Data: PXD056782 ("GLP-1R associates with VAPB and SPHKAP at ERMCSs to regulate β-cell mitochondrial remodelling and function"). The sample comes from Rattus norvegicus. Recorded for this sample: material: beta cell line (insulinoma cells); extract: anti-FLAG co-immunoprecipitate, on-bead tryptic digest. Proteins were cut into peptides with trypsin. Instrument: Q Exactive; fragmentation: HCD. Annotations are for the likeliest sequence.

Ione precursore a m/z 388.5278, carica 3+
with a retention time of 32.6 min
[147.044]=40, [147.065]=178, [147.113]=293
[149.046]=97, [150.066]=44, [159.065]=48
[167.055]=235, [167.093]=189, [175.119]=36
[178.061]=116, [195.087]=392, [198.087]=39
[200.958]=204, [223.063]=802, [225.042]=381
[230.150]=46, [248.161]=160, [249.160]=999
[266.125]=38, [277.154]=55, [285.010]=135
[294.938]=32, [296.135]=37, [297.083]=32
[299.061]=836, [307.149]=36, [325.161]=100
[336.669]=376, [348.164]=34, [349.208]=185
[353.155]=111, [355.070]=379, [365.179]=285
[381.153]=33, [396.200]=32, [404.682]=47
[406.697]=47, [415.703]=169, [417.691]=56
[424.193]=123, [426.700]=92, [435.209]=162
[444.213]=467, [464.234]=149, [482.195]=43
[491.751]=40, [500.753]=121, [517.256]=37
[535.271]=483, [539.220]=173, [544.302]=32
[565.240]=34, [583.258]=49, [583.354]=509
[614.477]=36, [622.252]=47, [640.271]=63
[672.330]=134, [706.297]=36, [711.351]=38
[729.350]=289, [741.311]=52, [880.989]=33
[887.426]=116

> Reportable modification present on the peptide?
Nope.

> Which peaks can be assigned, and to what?
249.160 a2 | 535.271 y5 | 444.213 y9^2 | 195.087 internal GH | 336.669 y6^2 | 147.113 y1 | 729.350 y7 | 365.179 y7^2 | 167.093 internal GH-CO | 349.208 y3 | 415.703 y8^2 | 435.209 y9-H2O^2 | 248.161 y2 | 464.234 y4 | 672.330 y6 | 500.753 y10^2 | 887.426 y9 | 353.155 internal GTGH | 277.154 b2 | 406.697 y8-H2O^2 | 230.150 y2-H2O | 491.751 y10-H2O^2 | 266.125 internal GHA | 517.256 y5-H2O | 296.135 internal TGH | 381.153 internal GHAD

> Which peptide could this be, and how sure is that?
YIGTGHADTTK, probability 99%

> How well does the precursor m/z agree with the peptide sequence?
The calculated m/z equals 388.5279; accordingly, the error equals -0.2 ppm.

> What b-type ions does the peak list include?
b2.

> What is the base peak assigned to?
The ion at m/z 249.160 is a2, corresponding to the first 2 residues (YI), charge 1+, minus CO.

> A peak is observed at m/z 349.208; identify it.
Peak m/z 349.208 -> y3: the last 3 residues (TTK), charge 1+.